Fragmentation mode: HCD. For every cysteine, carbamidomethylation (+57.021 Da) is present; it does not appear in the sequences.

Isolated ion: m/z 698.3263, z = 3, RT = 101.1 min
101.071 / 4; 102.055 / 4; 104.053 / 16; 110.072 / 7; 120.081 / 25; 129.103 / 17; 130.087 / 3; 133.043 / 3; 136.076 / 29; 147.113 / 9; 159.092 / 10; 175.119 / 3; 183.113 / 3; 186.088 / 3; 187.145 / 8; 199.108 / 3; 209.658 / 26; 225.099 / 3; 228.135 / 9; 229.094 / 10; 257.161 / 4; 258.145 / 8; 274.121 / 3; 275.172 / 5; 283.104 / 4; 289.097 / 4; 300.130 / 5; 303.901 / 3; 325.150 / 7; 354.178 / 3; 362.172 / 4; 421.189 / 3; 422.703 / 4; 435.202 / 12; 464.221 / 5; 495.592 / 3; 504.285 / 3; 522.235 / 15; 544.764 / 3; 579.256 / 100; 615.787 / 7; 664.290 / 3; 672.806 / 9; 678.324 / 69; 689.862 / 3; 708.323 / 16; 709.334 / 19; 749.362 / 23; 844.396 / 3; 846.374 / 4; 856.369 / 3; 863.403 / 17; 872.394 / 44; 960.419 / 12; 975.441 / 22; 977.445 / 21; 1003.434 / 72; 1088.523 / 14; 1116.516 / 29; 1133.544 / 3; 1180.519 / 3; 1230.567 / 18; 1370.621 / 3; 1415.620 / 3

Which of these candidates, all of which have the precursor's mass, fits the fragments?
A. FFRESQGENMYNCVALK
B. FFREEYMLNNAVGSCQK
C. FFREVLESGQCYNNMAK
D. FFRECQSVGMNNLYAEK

B fits best. For the b and y ions, the match counts are 1 for A, 17 for B, 1 for C and 1 for D.

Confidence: 0.99
Peaks accounted for:
m/z 147.113: y1
m/z 275.172: y2
m/z 435.202: y3
m/z 522.235: y4
m/z 579.256: y5
m/z 678.324: y6
m/z 749.362: y7
m/z 863.403: y8
m/z 977.445: y9
m/z 709.334: b5
m/z 872.394: b6
m/z 1003.434: b7
m/z 1116.516: b8
m/z 1230.567: b9
m/z 615.787: b9^2
m/z 672.806: b10^2
m/z 708.323: b11^2
m/z 129.103: y1-H2O
m/z 130.087: y1-NH3
m/z 257.161: y2-H2O
m/z 258.145: y2-NH3
m/z 846.374: y8-NH3
m/z 960.419: y9-NH3
m/z 664.290: b10-NH3^2
m/z 844.396: a6
m/z 975.441: a7
m/z 1088.523: a8
m/z 186.088: int(NA)
m/z 228.135: int(LN)
m/z 229.094: int(NN)
m/z 289.097: int(CQ)
m/z 300.130: int(NNA)
m/z 101.071: Imm-Q
m/z 102.055: Imm-E
m/z 104.053: Imm-M
m/z 120.081: Imm-F
m/z 133.043: Imm-C(cam)
m/z 136.076: Imm-Y